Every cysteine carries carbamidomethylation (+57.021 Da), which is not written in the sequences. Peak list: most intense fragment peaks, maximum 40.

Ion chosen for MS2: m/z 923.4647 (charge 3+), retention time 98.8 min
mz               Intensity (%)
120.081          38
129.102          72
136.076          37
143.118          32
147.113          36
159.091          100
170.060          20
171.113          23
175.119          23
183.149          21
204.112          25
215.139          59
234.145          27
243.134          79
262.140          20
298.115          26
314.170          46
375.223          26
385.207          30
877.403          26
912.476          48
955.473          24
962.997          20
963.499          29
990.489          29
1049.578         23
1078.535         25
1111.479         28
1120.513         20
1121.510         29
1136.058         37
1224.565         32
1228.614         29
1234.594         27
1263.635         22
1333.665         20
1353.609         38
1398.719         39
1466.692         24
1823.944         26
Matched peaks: 120.081: Imm-F; 129.102: y1-H2O; 147.113: y1; 215.139: a2; 243.134: b2; 262.140: y2; 314.170: b3; 375.223: y3; 385.207: b4; 955.473: y17++; 1078.535: y19++; 1136.058: y20++; 1263.635: y23++
Sequence: IEAAIDFVTSTGRECLITDMAVLDK
Conf.: probable, 90%
Calculated monoisotopic mass: 2767.3772 Da
Intensity explained: 39%
Source protein: Carbamate kinase (Ferpe_2062, H9UF15)
Location: 275-299
Neutral mass: 2767.372 Da

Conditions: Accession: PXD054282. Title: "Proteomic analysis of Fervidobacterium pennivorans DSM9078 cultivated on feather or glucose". The sample was prepared from Fervidobacterium pennivorans DSM 9078. Enzymatic digestion was performed using trypsin. The peptides were measured on Orbitrap Exploris 480.